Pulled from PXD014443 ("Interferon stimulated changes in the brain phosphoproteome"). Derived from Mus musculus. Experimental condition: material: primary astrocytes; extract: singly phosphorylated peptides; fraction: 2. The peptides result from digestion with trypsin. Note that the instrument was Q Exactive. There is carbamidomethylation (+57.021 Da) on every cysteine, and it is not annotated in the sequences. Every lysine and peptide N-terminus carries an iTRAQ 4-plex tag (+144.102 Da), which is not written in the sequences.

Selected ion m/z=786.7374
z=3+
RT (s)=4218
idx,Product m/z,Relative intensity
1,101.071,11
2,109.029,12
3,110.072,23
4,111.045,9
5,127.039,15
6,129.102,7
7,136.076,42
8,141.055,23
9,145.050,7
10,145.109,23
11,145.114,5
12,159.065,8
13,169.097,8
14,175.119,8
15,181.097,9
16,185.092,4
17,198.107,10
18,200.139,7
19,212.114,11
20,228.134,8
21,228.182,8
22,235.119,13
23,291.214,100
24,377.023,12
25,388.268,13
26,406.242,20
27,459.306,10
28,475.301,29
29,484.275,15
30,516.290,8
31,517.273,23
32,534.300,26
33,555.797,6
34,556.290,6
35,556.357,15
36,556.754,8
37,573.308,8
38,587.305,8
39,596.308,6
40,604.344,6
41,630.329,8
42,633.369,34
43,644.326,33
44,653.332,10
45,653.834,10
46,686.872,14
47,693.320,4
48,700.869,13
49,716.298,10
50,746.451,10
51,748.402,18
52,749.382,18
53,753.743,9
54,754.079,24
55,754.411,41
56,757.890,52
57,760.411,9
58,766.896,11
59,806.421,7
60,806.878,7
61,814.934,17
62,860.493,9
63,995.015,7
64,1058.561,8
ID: RNS[Phospho]AKGCENLNLVQDK
Estimated probability: 0.99
Monoisotopic mass: 2357.1888 Da | Precursor mass error: +0.7 ppm | Explained intensity: 47% | Cleavages seen: 7 of 15 | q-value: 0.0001 | From protein: FMR1-interacting protein NUFIP2 (Nufip2, Q5F2E7) | Residues: 229-244 | Order taken from the database: R1-N9
Identified fragments:
101.071 immonium Q
145.109 whole tag
291.214 y(1)
406.242 y(2)
484.275 b(3)-H3PO4
516.290 y(3)-H2O
517.273 y(3)-NH3
534.300 y(3)
587.305 b(8)-H3PO4 2+
633.369 y(4)
644.326 b(9)-H3PO4 2+
693.320 b(9) 2+
700.869 b(10)-H3PO4 2+
746.451 y(5)
754.079 p-H3PO4 3+
754.411 p-H3PO4 3+ iso1
757.890 b(11)-H3PO4 2+
806.878 b(11) 2+
860.493 y(6)